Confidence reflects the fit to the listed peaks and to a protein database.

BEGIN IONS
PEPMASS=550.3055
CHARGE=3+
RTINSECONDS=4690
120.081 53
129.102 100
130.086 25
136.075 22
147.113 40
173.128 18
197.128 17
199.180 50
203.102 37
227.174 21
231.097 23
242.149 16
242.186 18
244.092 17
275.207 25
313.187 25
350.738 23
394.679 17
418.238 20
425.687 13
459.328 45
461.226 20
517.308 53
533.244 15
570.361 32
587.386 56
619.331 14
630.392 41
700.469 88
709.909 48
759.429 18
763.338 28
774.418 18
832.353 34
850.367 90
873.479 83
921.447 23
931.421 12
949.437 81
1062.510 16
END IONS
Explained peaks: 147.113 [y1 +K], 275.207 [y2 +K], 459.328 [y4 +AL], 587.386 [y5 +Q], 700.469 [y6 +L], 350.738 [y6^2], 709.909 [y12^2], 231.097 [b2 +TE], 763.338 [b6], 850.367 [b7 +S], 425.687 [b7^2], 949.437 [b8 +V], 1062.510 [b9 +L], 129.102 [y1-H2O], 130.086 [y1-NH3], 570.361 [y5-NH3], 832.353 [b7-H2O], 931.421 [b8-H2O], 203.102 [a2], 242.149 [int LQ], 242.186 [int LK], 244.092 [int EN], 313.187 [int LQA], 533.244 [int NRFD], 120.081 [immonium F]
Match: TENRFDSVLQALKK - near certain, 99%
Mods: none
Calculated monoisotopic mass: 1647.8944 Da
Error: +0.2 ppm
Explained intensity: 69%
Bonds covered: 8 of 13
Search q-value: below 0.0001
Protein: beta-N-acetylhexosaminidase (BATR1942_19470, A0ABM5M3L6)
Order taken from the database: T1-E2, N3-D6, A11-L12

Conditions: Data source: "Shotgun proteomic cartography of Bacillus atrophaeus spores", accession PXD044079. The sample was sourced from Bacillus atrophaeus ATCC 9372. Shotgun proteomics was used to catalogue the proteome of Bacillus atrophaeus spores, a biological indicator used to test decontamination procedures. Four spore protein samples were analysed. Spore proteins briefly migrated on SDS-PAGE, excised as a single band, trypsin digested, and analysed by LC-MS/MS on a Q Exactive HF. Sample details: strain: ATCC 9372; material: spores; extract: SDS-PAGE single band, trypsin digest. For digestion, trypsin was used. Instrument for these spectra: Q Exactive HF.